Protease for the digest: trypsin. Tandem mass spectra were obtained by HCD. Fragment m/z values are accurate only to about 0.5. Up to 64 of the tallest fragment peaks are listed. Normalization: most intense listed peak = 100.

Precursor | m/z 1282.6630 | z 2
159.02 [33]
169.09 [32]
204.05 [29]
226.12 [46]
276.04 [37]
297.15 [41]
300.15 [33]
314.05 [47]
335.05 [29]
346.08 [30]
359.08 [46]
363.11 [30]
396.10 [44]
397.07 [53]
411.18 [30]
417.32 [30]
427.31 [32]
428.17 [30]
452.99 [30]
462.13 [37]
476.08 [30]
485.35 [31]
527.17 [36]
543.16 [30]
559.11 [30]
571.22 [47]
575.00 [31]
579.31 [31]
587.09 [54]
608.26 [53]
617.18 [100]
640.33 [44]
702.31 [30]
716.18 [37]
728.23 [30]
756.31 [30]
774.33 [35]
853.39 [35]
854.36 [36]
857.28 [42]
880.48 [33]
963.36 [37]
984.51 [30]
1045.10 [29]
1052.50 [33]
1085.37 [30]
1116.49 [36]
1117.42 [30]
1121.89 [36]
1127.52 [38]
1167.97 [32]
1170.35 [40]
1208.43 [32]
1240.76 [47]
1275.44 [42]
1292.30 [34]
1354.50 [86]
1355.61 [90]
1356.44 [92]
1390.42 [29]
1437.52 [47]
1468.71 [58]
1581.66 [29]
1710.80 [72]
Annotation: 276.04 -> y2, 396.10 -> b4-H2O, 397.07 -> b4-NH3, 476.08 -> y4, 527.17 -> b5, 853.39 -> y7, 854.36 -> b8-NH3, 984.51 -> b9, 1170.35 -> y10, 1354.50 -> y12, 1355.61 -> y12 13C
Best candidate: VGQELNMVILLPSESTDVYTVEK (weak, 60%); another sequence or form (weak, 40%)
Measured neutral mass: 2563.311 Da